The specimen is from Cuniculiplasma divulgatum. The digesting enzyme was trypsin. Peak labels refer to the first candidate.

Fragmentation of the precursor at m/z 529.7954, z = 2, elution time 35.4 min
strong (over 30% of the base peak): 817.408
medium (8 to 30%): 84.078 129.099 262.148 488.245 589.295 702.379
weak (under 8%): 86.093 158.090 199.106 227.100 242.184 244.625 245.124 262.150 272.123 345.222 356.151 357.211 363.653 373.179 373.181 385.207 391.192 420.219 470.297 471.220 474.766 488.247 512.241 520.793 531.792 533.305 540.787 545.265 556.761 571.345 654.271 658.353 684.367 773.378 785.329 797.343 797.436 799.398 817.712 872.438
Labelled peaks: 262.150 -> y2; 391.192 -> y3; 488.247 -> y4; 244.625 -> y4++; 589.295 -> y5; 702.379 -> y6; 817.408 -> y7; 242.184 -> b2; 357.211 -> b3; 470.297 -> b4; 571.345 -> b5; 797.436 -> b7; 158.090 -> y1-NH3; 245.124 -> y2-NH3; 373.181 -> y3-H2O; 471.220 -> y4-NH3; 684.367 -> y6-H2O; 799.398 -> y7-H2O; 520.793 -> precursor-H2O++; 199.106 -> int. TP; 227.100 -> int. PE
Likeliest peptide: IKDLTPESR
Confidence: 0.99
Mods: none | Molecular formula: C45H79N13O16 | Precursor mass error: -0.5 ppm | Share of listed intensity explained: 62% | Backbone bonds with an ion: 6 of 8 | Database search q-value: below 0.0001 | Protein match: Single-stranded DNA-binding protein (CPM_0454, A0A1N5T734) | Taxon: Cuniculiplasma divulgatum | Observed mass: 1057.576 Da | Residues whose order the peaks leave open: I1-K2, S8-R9